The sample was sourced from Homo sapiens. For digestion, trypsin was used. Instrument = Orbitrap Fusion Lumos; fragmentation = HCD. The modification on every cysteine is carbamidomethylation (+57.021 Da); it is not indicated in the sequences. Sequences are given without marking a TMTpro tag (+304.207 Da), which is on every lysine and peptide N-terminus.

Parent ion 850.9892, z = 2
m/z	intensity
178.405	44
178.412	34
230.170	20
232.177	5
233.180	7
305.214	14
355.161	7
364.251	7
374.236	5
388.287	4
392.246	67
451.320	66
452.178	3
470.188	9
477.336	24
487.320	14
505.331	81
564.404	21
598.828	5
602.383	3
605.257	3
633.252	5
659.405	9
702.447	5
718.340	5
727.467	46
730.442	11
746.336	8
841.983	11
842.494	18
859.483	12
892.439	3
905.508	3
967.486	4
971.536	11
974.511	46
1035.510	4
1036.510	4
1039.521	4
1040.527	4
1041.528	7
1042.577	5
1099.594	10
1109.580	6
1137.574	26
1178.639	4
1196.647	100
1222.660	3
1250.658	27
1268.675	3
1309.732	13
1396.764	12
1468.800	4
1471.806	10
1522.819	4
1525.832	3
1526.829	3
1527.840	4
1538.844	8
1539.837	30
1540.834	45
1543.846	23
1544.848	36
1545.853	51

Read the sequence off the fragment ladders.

The precursor ion at m/z 850.9892 carries charge 2+, so its neutral mass is 1699.964 Da.

y series, C-terminal end first, starting from the mass of water plus a proton (19.018):
y1 451.320: +432.302 = K(+304.21)
y2 564.404: +113.084 = L/I
y3 727.467: +163.063 = Y
y4 842.494: +115.027 = D
y5 971.536: +129.042 = E
y6 1042.577: +71.041 = A
y7 1099.594: +57.017 = G
y8 1196.647: +97.053 = P
y9 1309.732: +113.085 = L/I
Spacing between the final y ion and MH+: 391.24 = S with the terminal +304.21

The b series is read from the N-terminus and starts from a proton (1.007):
b1 392.246: +391.239 = S with the terminal +304.21
b2 505.331: +113.085 = L/I
b3 602.383: +97.052 = P
b4 659.405: +57.022 = G
b5 730.442: +71.037 = A
b6 859.483: +129.041 = E
b7 974.511: +115.028 = D
b8 1137.574: +163.063 = Y
b9 1250.658: +113.084 = L/I
Mass difference, last b ion to MH+ minus H2O: 432.30 = K(+304.21)

Match = SLPGAEDYIK, mass (calc.) = 1699.964 Da. These steps cannot tell L from I.

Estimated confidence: confident
Peaks accounted for:
305.214 intact tag
355.161 int(PGAE)
364.251 a1
392.246 b1
451.320 y1
470.188 int(PGAED)
477.336 a2
487.320 b2-H2O
505.331 b2
564.404 y2
598.828 y8^2
602.383 b3
633.252 int(PGAEDY)
659.405 b4
702.447 a5
727.467 y3
730.442 b5
841.983 parent-H2O^2
842.494 y4
859.483 b6
971.536 y5
974.511 b7
1042.577 y6
1099.594 y7
1109.580 a8
1137.574 b8
1178.639 y8-H2O
1196.647 y8
1222.660 a9
1250.658 b9
1309.732 y9